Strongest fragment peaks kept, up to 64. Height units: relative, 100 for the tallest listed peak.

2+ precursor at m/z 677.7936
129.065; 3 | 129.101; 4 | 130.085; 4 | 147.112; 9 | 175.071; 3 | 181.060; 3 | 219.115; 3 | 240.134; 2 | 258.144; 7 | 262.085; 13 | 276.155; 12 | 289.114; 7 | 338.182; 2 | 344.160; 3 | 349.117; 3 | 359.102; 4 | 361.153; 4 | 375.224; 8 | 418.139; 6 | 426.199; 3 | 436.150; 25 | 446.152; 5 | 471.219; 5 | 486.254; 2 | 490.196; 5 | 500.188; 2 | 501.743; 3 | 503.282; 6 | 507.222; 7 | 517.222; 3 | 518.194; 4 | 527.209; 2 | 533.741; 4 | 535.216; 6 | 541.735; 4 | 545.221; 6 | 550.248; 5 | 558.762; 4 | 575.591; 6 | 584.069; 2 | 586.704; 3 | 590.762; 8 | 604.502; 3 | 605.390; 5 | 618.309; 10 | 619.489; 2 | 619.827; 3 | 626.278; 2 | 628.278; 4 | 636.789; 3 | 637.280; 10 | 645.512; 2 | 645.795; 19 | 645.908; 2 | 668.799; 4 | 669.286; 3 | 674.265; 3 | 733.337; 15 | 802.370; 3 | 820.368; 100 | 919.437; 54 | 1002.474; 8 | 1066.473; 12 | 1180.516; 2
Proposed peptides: {"SSNM[Oxidation]VSDDQVEK": "99%"}
Modified residues: oxidation on M4; Error: +0.6 ppm; Matched intensity: 78%; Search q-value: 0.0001; Precursor neutral mass: 1353.573 Da; Order not fixed by the main ion series: none
Identified fragments: [(147.112, "y1"), (276.155, "y2"), (375.224, "y3"), (503.282, "y4"), (618.309, "y5"), (733.337, "y6"), (820.368, "y7"), (919.437, "y8"), (1066.473, "y9"), (533.741, "y9^2+"), (1180.516, "y10"), (590.762, "y10^2+"), (175.071, "b2"), (289.114, "b3"), (436.150, "b4"), (535.216, "b5"), (129.101, "y1-H2O"), (130.085, "y1-NH3"), (258.144, "y2-H2O"), (486.254, "y4-NH3"), (1002.474, "y9-CH4SO"), (501.743, "y9-CH4SO^2+"), (558.762, "y10-CH4SO^2+"), (418.139, "b4-H2O"), (471.219, "b5-CH4SO"), (518.194, "b5-NH3"), (507.222, "a5"), (645.795, "precursor-CH4SO^2+"), (669.286, "precursor-NH3^2+"), (262.085, "int(NM[Oxidation])"), (349.117, "int(SNM[Oxidation])"), (361.153, "int(NM[Oxidation]V)"), (446.152, "int(SDDQ)")]

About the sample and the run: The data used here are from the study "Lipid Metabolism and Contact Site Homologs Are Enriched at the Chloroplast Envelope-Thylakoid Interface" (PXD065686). Organism: Lathyrus oleraceus. Sample details: material: chloroplast membrane fraction; extract: sucrose gradient membrane fraction, in-gel tryptic digest. Digestion enzyme: trypsin. The data come from Orbitrap Eclipse.